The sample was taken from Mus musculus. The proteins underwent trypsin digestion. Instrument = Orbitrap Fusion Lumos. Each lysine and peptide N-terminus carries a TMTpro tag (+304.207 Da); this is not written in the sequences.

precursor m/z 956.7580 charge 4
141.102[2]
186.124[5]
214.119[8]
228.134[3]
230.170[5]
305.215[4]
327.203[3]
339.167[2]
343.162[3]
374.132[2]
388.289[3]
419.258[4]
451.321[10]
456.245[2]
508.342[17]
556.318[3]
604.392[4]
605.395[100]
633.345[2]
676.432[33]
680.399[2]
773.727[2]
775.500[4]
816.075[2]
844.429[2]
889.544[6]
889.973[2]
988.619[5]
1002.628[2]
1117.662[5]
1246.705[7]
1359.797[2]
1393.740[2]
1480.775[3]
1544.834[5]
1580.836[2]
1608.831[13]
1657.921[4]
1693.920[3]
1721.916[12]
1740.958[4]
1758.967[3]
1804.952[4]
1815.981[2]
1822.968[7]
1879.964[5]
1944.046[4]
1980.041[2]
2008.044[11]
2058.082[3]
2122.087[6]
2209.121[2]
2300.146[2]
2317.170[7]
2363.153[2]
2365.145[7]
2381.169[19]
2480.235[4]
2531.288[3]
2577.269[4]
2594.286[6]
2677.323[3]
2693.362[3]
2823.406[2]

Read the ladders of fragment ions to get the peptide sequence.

The neutral mass of the precursor (m/z 956.7580, 4+) is 3823.003 Da.

Series: y; read from: C-terminus; start: water plus a proton (19.018):
y1 451.321: +432.303 = K(+304.21)
y2 508.342: +57.021 = G
y3 605.395: +97.053 = P
y4 676.432: +71.037 = A
y5 775.500: +99.068 = V
y6 889.544: +114.044 = N
y7 1002.628: +113.084 = L/I
Spacing between the final y ion and MH+: 2821.38 = a gap, left open

b ions read from the N-terminal end; the starting point is a proton (1.007):
b1 419.258: +418.251 = N with the terminal +304.21
b2 556.318: +137.060 = H
b3 988.619: +432.301 = K(+304.21)
b4 1117.662: +129.043 = E
b5 1246.705: +129.043 = E
b6 1393.740: +147.035 = M(+15.99)
b7 1480.775: +87.035 = S
b8 1608.831: +128.056 = Q
b9 1721.916: +113.085 = L/I
b10 1822.968: +101.052 = T
b12 2008.044: +185.076 = a gap consistent with A + N, or G + Q
b13 2122.087: +114.043 = N
b14 2209.121: +87.034 = S
b16 2381.169: +172.048 = a gap consistent with D + G
b17 2480.235: +99.066 = V
b18 2594.286: +114.051 = N
b19 2693.362: +99.076 = V

Across the two ladders, b 2693.362 to the complement of y 1002.628: 129.03 = E

What the steps support is NHKEEM[Oxidation]SQLT[185.076 Da]NS[172.048 Da]VNVELNVAPGK; they leave the rest open. Any L could be I.

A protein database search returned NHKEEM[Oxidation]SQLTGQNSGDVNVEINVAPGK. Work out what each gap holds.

GQ accounts for the 185.076 gap (calc. 185.080).
GD accounts for the 172.048 gap (calc. 172.048).
Its calculated mass is 3822.999 Da, and the precursor gives 3823.003.

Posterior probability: 0.99
Matched peaks: 451.321 -> y1+ | 508.342 -> y2+ | 605.395 -> y3+ | 676.432 -> y4+ | 775.500 -> y5+ | 889.544 -> y6+ | 1002.628 -> y7+ | 419.258 -> b1+ | 556.318 -> b2+ | 988.619 -> b3+ | 1117.662 -> b4+ | 1246.705 -> b5+ | 1393.740 -> b6+ | 1480.775 -> b7+ | 1608.831 -> b8+ | 1721.916 -> b9+ | 1822.968 -> b10+ | 2008.044 -> b12+ | 2122.087 -> b13+ | 2209.121 -> b14+ | 2381.169 -> b16+ | 2480.235 -> b17+ | 2594.286 -> b18+ | 2693.362 -> b19+ | 1544.834 -> b8-CH4SO+ | 1657.921 -> b9-CH4SO+ | 1758.967 -> b10-CH4SO+ | 1804.952 -> b10-H2O+ | 1815.981 -> b11-CH4SO+ | 1944.046 -> b12-CH4SO+ | 2058.082 -> b13-CH4SO+ | 2317.170 -> b16-CH4SO+ | 2363.153 -> b16-H2O+ | 2577.269 -> b18-NH3+ | 1580.836 -> a8+ | 1693.920 -> a9+ | 1980.041 -> a12+ | 186.124 -> internal-VN-CO | 214.119 -> internal-VN | 228.134 -> internal-IN | 327.203 -> internal-INV | 343.162 -> internal-NVE | 374.132 -> internal-NSGD | 456.245 -> internal-NVEI | 305.215 -> tag ion